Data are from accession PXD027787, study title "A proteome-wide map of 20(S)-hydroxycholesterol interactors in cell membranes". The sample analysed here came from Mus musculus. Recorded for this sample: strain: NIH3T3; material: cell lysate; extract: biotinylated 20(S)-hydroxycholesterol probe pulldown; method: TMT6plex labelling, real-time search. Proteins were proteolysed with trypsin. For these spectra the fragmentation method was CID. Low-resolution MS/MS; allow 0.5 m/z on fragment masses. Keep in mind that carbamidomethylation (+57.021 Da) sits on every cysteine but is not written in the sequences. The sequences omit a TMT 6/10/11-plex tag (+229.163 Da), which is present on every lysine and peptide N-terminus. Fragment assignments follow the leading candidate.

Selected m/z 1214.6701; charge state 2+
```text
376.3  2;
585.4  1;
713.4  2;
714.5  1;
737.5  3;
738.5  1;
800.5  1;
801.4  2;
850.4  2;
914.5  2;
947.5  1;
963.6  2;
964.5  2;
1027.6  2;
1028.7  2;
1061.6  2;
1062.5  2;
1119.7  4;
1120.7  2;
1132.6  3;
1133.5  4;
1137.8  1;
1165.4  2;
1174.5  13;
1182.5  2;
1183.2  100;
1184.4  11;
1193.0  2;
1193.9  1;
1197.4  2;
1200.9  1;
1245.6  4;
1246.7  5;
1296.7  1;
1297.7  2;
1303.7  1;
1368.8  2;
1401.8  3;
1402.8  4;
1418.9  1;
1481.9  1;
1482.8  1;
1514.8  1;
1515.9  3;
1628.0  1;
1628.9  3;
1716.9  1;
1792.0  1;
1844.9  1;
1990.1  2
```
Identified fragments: y1 = 376.3, y4 = 801.4, y5 = 914.5, y6 = 1027.6, y12 = 1628.9, b4 = 585.4, b5 = 713.4, b6 = 800.5, b7 = 947.5, b8 = 1061.6, b9 = 1132.6, b10 = 1245.6, b12 = 1401.8, b5 iso1 = 714.5, b8 iso1 = 1062.5
First choice: VANAQSFNAIGVLIYM[Oxidation]DK
Reliability: almost certain, 99%
Modified residues: oxidation on M16; Theoretical neutral mass: 2427.3238 Da; Intensity explained: 14%; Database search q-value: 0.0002; Protein's organism: Mus musculus; Order not shown by the fragments: V1-A4, G11-V12, Y15-D17